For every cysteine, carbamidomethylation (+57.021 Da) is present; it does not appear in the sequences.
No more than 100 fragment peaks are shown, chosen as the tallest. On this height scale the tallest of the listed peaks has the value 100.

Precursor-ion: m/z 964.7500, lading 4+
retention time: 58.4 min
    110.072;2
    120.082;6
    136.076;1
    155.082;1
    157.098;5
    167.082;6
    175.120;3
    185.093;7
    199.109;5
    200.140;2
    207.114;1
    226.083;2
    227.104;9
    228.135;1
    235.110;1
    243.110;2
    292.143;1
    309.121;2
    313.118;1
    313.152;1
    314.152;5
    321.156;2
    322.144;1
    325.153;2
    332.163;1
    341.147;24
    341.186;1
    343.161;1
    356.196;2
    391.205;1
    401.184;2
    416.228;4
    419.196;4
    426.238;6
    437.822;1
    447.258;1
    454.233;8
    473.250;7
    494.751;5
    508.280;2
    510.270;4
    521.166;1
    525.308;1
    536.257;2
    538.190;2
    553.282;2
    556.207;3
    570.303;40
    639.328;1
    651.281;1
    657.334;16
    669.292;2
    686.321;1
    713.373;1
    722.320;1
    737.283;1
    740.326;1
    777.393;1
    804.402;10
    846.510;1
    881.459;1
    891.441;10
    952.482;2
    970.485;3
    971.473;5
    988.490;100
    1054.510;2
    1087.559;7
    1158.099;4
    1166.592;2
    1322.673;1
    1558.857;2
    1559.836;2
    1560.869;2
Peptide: DSQNGAIAPGHVSVIRPPQNLYPENIVPSFSPGPSGR at M+1
Confidence: high, 85%
Runners-up: none of these (very low, 15%)
Molecular formula: C170H264N50O53
Monoisotopic mass: 3853.9500 Da
Intensity explained: 85%
Bond coverage: 11 of 36
Protein: TRAF-type zinc finger domain-containing protein 1 (TRAFD1, O14545)
Residues: 500-536
Observed mass: 3854.971 Da (M+1 peak)
Peak assignments: 988.490 [y10], 570.303 [y6], 341.147 [int. PEN], 657.334 [y7], 804.402 [y8], 891.441 [y9], 227.104 [int. PE], 454.233 [int. PENI], 473.250 [y5], 1087.559 [y11], 185.093 [int. PS], 120.082 [imm. F], 167.082 [int. PS-H2O], 314.152 [int. PSF-H2O], 199.109 [int. PE-CO], 157.098 [int. PS-CO], 971.473 [y10-NH3], 494.751 [y10^2], 419.196 [int. PSFS], 416.228 [y4], 1158.099 [b22^2], 970.485 [y10-H2O], 175.120 [y1], 556.207 [b6-NH3], 669.292 [b7-NH3], 553.282 [y6-NH3], 200.140 [int. NL-CO], 110.072 [imm. H], 243.110 [int. QN], 356.196 [int. QNL], 740.326 [b8-NH3], 332.163 [int. PSF], 686.321 [b7], 136.076 [imm. Y], 155.082 [int. PG], 292.143 [int. PGH], 639.328 [y7-H2O], 207.114 [int. SF-CO], 228.135 [int. NL], 235.110 [int. SF], 313.118 [b3-H2O], 322.144 [int. SFS]

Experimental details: The sample originates from Homo sapiens. Protein cleavage by trypsin. Fragmented by HCD.